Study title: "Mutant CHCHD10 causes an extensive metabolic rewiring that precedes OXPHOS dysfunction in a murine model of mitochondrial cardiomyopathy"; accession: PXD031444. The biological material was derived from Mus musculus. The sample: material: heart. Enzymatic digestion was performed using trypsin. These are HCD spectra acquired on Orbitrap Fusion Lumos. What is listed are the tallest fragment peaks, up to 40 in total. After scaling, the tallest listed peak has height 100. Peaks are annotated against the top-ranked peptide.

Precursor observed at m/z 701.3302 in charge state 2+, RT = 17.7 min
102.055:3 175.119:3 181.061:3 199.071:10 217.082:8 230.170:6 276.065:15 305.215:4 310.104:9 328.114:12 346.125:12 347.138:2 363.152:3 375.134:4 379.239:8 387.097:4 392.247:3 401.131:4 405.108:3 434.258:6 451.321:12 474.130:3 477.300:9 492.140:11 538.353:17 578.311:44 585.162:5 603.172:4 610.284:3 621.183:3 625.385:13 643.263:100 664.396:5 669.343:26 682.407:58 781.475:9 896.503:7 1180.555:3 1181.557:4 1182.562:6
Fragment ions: 682.407: y4, 538.353: y2, 625.385: y3, 451.321: y1, 328.114: b3-H2O, 346.125: b3, 492.140: internal SEC[Carbamidomethyl]D, 199.071: b2-H2O, 781.475: y5, 217.082: b2, 896.503: y6, 664.396: y4-H2O, 305.215: intact tag, 387.097: internal EC[Carbamidomethyl]D-H2O, 603.172: b5-H2O, 375.134: internal C[Carbamidomethyl]DV, 102.055: a1, 405.108: internal EC[Carbamidomethyl]D, 621.183: b5
Candidate peptides:
- [Acetyl]-SSEC[Carbamidomethyl]DVGSSK[TMTpro] (confidence 99%)
PTMs: acetylation on the N-terminus, carbamidomethylation on C4 and a TMTpro tag on K10; Chemical formula: C49[13C]7H93N13[15N]2O24S; Mass error: +3.2 ppm; Intensity explained: 43%; Protein: Sorbin and SH3 domain-containing protein 1 (Sorbs1, Q62417); Location: 2-11; Species: Mus musculus; Order not shown by the fragments: S1-S2